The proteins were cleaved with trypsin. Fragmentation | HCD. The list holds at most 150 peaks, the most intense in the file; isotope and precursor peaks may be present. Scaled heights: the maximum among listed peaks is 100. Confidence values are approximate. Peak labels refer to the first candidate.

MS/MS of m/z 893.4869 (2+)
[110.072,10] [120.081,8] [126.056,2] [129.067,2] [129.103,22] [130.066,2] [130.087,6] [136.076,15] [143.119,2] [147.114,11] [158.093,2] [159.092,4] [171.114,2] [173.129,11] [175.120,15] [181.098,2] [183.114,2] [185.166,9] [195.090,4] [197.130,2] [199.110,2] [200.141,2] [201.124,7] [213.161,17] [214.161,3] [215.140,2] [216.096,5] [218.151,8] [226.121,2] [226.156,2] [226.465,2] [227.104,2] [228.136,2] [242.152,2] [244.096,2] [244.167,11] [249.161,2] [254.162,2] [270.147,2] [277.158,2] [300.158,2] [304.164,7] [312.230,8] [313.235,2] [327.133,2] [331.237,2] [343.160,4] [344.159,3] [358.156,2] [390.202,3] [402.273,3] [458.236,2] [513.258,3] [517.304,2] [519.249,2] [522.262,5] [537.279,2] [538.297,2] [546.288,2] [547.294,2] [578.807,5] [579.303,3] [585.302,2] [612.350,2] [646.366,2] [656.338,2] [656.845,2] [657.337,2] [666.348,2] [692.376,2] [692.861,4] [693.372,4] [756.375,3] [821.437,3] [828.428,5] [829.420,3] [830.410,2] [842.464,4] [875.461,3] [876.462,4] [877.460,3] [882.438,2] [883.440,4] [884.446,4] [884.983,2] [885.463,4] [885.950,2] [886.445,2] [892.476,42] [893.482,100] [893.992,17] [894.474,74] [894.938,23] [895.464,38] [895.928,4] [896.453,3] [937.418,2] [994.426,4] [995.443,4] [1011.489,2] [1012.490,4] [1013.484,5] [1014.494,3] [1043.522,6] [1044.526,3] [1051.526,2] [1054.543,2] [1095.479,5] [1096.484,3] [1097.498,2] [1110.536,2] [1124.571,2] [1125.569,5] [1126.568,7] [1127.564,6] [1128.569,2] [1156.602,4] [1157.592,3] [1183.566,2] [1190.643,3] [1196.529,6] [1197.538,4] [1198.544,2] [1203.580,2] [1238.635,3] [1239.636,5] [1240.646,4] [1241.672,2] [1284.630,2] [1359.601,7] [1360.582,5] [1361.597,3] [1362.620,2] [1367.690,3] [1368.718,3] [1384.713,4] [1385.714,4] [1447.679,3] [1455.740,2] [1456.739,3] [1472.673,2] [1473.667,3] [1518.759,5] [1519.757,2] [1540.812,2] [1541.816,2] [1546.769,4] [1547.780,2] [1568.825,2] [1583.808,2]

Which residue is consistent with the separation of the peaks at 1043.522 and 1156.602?
The interval measures 113.080 and matches leucine or isoleucine (L/I), residue mass 113.084.

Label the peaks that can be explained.
y1 +K 147.11; y2 +A 218.15; y3 +I 331.24; y4 +A 402.27; y5 +D 517.30; b2 +RP 254.16; b6 612.35; b8 +SE 828.43; b9++ +S 458.24; b10 +Q 1043.52; b10++ 522.26; b11 +I 1156.60; b11++ 578.81; b13 +ID 1384.71; b13++ 692.86; b14 +A 1455.74; b15 +I 1568.83; y1-H2O 129.10; y1-NH3 130.09; y2-H2O 200.14; y2-NH3 201.12; b10-H2O++ 513.26; b13-NH3 1367.69; p-NH3++ 884.98; b10 isotope 1044.53; b13 isotope 1385.71; b14 isotope 1456.74

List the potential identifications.
- RPGSTISESQIIDAIAK [very high, 99%]
Probable second peptide in the scan: IVVIYTTGSQATMDER, 2+, precursor 892.45. Ions: y1 175.12; b2 213.16; y2 304.16; b3 312.23; y9 994.43; y10 1095.48; y11 1196.53; y12 1359.60; y13 1472.67